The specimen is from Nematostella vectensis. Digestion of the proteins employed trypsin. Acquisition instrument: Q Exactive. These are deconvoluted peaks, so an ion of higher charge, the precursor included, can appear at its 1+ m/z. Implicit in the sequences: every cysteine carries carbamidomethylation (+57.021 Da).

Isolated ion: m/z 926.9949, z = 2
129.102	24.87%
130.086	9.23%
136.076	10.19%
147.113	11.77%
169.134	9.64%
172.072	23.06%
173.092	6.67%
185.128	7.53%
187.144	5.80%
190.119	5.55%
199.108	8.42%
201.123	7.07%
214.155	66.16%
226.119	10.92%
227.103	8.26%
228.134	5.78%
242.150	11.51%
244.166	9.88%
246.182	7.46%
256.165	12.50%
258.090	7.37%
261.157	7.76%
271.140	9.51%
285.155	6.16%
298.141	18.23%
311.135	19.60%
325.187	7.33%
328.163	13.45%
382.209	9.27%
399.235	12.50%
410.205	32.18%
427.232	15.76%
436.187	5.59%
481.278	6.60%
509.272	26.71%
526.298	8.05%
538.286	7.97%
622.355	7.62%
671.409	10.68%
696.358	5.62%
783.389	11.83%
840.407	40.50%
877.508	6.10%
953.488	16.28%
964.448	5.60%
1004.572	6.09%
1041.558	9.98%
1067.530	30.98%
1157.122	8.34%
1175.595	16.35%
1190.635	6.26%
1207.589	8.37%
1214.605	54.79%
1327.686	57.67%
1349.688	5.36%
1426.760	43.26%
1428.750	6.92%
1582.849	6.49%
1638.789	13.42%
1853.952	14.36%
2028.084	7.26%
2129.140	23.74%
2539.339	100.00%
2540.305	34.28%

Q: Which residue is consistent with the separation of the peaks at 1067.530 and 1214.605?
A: The observed gap, 147.075, agrees with the residue mass of phenylalanine (F), 147.068.

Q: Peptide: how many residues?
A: 18 residues long.

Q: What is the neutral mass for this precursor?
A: The value is 1851.975 Da, the product of (m/z − 1.00728) and 2.

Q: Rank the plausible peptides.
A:
1. GNVGVVLFNLGSSAYEVK	98%

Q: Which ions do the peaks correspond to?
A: 147.113 y1 | 246.182 y2 | 538.286 y4 | 696.358 y6 | 783.389 y7 | 840.407 y8 | 953.488 y9 | 1067.530 y10 | 1214.605 y11 | 1327.686 y12 | 1426.760 y13 | 1582.849 y15 | 172.072 b2 | 271.140 b3 | 328.163 b4 | 427.232 b5 | 526.298 b6 | 129.102 y1-H2O | 130.086 y1-NH3 | 311.135 b4-NH3 | 410.205 b5-NH3 | 509.272 b6-NH3 | 622.355 b7-NH3 | 399.235 a5 | 228.134 internal-NL | 256.165 internal-VGV | 285.155 internal-NLG | 136.076 imm(Y)